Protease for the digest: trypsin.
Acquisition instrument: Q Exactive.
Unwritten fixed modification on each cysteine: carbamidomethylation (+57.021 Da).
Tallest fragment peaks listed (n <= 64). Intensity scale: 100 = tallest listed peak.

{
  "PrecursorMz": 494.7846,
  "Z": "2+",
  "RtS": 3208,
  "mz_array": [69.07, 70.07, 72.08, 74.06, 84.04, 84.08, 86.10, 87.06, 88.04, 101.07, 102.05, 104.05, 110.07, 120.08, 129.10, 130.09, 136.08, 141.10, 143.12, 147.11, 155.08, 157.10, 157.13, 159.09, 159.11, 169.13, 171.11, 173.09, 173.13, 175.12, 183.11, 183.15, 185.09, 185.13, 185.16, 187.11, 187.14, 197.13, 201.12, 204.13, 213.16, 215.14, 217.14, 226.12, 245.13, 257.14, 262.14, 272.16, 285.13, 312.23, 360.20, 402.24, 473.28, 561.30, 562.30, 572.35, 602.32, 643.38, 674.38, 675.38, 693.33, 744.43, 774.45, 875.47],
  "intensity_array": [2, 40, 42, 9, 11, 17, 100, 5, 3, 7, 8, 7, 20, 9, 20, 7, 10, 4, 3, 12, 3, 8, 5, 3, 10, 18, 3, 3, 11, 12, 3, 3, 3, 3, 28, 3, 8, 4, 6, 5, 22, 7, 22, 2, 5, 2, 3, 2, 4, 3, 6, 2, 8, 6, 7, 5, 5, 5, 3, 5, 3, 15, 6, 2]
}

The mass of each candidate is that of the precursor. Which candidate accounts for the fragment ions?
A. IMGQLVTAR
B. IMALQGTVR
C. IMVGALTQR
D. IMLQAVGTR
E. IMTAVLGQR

E fits best.

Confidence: 0.99
Fragment assignments: 72.08 imm. V, 74.06 imm. T, 84.04 imm. Q-17, 86.10 imm. L/I, 101.07 imm. Q, 104.05 imm. M, 175.12 y1, 217.14 a2, 245.13 b2, 272.16 internal TAV, 360.20 y3, 473.28 y4, 572.35 y5, 643.38 y6, 744.43 y7, 875.47 y8